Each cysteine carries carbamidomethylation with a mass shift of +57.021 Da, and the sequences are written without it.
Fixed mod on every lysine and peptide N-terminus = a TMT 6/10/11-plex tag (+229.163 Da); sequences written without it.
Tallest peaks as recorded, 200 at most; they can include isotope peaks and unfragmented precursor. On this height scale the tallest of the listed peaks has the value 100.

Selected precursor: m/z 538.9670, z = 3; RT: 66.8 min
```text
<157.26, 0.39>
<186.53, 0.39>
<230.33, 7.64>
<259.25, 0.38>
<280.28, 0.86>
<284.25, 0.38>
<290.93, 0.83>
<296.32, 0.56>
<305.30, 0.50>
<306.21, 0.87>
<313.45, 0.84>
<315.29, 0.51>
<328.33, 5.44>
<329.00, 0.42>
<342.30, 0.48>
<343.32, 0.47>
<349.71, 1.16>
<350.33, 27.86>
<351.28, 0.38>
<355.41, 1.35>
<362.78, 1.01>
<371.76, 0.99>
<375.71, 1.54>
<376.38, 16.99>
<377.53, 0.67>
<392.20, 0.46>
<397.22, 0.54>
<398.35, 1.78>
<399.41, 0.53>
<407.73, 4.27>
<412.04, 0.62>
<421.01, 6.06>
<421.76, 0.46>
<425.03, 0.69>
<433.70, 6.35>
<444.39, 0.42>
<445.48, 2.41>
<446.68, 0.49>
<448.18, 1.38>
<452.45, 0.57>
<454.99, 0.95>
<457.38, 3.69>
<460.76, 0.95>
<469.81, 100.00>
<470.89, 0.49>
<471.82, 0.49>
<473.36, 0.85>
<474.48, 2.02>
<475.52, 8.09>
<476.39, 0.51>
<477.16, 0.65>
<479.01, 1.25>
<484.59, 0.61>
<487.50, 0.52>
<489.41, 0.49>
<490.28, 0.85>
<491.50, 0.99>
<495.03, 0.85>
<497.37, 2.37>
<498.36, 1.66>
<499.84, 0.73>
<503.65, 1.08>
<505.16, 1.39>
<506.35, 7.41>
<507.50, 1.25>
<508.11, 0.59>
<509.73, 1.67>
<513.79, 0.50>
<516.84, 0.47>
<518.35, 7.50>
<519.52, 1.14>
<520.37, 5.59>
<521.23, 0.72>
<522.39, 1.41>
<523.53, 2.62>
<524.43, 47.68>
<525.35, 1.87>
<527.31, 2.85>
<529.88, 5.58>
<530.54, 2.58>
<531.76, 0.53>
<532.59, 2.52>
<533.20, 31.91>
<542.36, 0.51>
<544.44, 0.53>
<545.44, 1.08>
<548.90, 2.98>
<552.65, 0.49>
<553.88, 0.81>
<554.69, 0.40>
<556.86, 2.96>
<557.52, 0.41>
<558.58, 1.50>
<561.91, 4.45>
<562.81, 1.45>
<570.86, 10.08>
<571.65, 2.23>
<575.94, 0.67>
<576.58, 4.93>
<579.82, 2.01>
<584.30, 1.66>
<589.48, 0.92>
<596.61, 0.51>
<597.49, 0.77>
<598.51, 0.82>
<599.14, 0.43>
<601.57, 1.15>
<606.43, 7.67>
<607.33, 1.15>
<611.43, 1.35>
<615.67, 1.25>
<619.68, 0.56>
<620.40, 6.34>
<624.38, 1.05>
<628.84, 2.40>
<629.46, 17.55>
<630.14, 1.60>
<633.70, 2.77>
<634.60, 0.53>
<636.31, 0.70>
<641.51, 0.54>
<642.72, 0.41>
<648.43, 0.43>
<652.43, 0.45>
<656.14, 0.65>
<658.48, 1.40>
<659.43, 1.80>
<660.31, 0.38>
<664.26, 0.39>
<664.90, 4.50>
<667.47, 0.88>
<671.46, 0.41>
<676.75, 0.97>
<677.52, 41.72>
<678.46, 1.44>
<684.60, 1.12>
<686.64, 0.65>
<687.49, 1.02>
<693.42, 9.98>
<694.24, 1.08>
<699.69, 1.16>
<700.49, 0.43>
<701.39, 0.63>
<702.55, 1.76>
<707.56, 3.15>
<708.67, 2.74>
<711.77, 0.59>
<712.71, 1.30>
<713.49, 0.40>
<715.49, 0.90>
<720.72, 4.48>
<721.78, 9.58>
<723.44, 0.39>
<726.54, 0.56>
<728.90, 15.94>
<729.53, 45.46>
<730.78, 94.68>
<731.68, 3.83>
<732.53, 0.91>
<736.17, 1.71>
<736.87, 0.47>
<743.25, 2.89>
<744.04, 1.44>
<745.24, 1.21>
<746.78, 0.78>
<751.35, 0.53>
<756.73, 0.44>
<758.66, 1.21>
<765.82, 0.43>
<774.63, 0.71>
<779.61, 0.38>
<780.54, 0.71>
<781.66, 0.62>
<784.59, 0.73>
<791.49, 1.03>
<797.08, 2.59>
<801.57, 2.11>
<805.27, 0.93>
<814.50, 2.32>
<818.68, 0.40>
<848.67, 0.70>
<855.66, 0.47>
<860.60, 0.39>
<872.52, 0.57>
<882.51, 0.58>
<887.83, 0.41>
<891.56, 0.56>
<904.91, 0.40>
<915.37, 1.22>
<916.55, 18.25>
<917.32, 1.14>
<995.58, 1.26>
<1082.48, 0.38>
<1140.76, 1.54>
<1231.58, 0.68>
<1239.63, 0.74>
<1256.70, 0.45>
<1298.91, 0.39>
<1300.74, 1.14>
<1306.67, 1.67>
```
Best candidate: unassigned
Measured neutral mass: 1613.879 Da

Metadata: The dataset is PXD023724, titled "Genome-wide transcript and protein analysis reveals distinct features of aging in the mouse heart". The sample under study is from Mus musculus. Sample details: strain: Diversity Outbred; material: heart; mixed in run: 10 mice of ages 6, 12 and 18 months, both sexes. enzyme=trypsin. Instrument: Orbitrap Fusion; fragmentation: CID. The fragment scans are low resolution (about ±0.5 m/z).